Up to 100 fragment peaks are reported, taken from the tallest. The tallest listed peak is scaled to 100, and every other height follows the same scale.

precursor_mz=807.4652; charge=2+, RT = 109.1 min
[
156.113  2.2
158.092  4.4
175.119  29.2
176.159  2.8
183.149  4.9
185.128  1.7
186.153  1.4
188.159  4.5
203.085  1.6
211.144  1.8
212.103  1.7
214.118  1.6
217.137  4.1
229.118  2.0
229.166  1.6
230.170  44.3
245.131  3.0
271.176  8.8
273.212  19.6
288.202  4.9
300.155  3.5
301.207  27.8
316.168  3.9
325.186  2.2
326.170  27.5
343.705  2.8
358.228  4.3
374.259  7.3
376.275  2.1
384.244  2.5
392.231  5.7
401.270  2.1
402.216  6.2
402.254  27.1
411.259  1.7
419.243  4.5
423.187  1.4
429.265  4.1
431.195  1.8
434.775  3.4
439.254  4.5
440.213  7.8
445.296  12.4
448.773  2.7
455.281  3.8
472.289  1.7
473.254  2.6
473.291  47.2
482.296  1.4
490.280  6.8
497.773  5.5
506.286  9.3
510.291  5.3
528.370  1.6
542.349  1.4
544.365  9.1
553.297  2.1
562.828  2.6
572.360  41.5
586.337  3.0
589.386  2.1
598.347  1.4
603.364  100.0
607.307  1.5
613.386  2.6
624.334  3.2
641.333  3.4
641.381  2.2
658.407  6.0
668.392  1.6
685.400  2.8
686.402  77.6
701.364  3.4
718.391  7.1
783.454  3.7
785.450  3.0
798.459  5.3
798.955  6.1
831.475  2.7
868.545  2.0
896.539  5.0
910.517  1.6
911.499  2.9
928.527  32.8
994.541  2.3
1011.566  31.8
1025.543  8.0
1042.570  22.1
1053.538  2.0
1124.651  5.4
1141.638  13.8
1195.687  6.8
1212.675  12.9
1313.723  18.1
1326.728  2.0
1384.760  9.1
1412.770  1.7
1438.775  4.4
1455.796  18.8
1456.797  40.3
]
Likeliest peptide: [TMT6plex]-ATAVNPIDLAMLR [confident]
PTMs: a TMT 6/10/11-plex tag on the N-terminus
Molecular formula: C68[13C]4H125N18[15N]O20S
Calculated monoisotopic mass: 1612.9174 Da
Precursor error: -0.9 ppm
Bonds covered: 12 of 12
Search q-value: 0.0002
Protein: NAD(P)H oxidoreductase RTN4IP1, mitochondrial (Rtn4ip1, Q8IPZ3)
Neutral mass: 1612.916 Da
Order not fixed by the main ion series: none
Assigned peaks: y1 175.119 | y2 288.202 | y3 419.243 | y4 490.280 | y5 603.364 | y6 718.391 | y7 831.475 | y8 928.527 | y9 1042.570 | y10 1141.638 | y11 1212.675 | y12 1313.723 | b1 301.207 | b2 402.254 | b3 473.291 | b4 572.360 | b5 686.402 | b6 783.454 | b7 896.539 | b8 1011.566 | b9 1124.651 | b10 1195.687 | b11 1326.728 | y1-NH3 158.092 | y2-NH3 271.176 | y3-NH3 402.216 | y4-NH3 473.254 | y5-NH3 586.337 | y6-NH3 701.364 | y8-H2O 910.517 | y8-NH3 911.499 | y9-NH3 1025.543 | b2-H2O 384.244 | b3-H2O 455.281 | b5-H2O 668.392 | b8-NH3 994.541 | a1 273.212 | a2 374.259 | a3 445.296 | a4 544.365 | a5 658.407 | a7 868.545 | precursor-H2O 2+ 798.459 | precursor-NH3 2+ 798.955 | internal-PI-CO 183.149 | internal-LA 185.128 | internal-AM 203.085 | internal-PI 211.144 | internal-NP 212.103 | internal-VN 214.118 | internal-ML-CO 217.137 | internal-ID 229.118 | internal-ML 245.131 | internal-DLA 300.155 | internal-LAM 316.168 | internal-NPI 325.186 | internal-PID 326.170 | internal-DLAM 431.195 | internal-PIDL 439.254 | internal-NPID 440.213 | internal-PIDLA 510.291 | internal-PIDLAM 641.333 | cleaved tag 230.170

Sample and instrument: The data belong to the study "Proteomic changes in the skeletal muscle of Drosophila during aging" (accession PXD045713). The analysed material came from Drosophila melanogaster. Sample conditions: run type: fraction series; strain: w1118; material: thorax (skeletal muscle), male; mixed conditions: age 1 week and 8 weeks; fraction: 1. Protease for the digest: trypsin. Note that the data were acquired on Orbitrap Fusion with HCD fragmentation.